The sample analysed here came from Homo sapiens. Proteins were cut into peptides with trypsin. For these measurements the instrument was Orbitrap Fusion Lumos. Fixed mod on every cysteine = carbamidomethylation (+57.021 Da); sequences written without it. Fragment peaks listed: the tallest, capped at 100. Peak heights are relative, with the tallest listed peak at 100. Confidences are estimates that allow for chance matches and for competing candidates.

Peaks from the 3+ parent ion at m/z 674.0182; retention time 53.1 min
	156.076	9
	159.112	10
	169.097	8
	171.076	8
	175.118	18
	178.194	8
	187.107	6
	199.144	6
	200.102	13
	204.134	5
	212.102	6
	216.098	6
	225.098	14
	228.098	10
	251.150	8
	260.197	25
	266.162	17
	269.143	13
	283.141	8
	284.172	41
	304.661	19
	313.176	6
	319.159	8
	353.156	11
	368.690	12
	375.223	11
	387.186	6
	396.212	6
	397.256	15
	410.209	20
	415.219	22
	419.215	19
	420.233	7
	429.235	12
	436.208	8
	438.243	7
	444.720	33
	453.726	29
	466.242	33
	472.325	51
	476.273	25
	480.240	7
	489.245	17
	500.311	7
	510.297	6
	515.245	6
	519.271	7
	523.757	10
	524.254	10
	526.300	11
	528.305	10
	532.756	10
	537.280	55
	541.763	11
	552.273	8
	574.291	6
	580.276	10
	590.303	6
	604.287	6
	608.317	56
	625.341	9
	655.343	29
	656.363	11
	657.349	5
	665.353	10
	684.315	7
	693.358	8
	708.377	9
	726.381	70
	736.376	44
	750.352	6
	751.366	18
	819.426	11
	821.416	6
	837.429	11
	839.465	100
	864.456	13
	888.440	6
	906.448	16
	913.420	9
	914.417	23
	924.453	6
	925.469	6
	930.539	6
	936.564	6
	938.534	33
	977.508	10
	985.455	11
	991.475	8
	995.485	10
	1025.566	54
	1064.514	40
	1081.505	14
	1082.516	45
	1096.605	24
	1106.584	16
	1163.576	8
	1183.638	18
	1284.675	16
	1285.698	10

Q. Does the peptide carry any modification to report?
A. No, none.

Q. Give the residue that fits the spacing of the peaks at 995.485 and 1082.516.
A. The observed gap, 87.031, agrees with the residue mass of serine (S), 87.032.

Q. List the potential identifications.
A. HSQIAAQTSASVLAEELHK (prob. 0.99)

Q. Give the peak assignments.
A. 284.172: y2, 397.256: y3, 526.300: y4, 655.343: y5, 726.381: y6, 839.465: y7, 420.233: y7^2+, 938.534: y8, 1025.566: y9, 1096.605: y10, 1183.638: y11, 1284.675: y12, 225.098: b2, 353.156: b3, 466.242: b4, 537.280: b5, 269.143: b5^2+, 608.317: b6, 304.661: b6^2+, 736.376: b7, 368.690: b7^2+, 837.429: b8, 419.215: b8^2+, 924.453: b9, 995.485: b10, 1082.516: b11, 541.763: b11^2+, 266.162: y2-H2O, 708.377: y6-H2O, 519.271: b5-H2O, 590.303: b6-H2O, 410.209: b8-H2O^2+, 906.448: b9-H2O, 453.726: b9-H2O^2+, 489.245: b10-H2O^2+, 1064.514: b11-H2O, 532.756: b11-H2O^2+, 1163.576: b12-H2O, 438.243: a4, 159.112: int(SV-CO), 169.097: int(SV-H2O), 187.107: int(SV), 200.102: int(AQ), 216.098: int(SQ), 251.150: int(LH)

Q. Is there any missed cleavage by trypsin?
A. No missed cleavages.

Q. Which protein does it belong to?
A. Kinectin (KTN1, Q86UP2), residues 589 to 607.

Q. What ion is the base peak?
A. m/z 839.465 corresponds to y7, i.e. the last 7 residues (LAEELHK), charge 1+.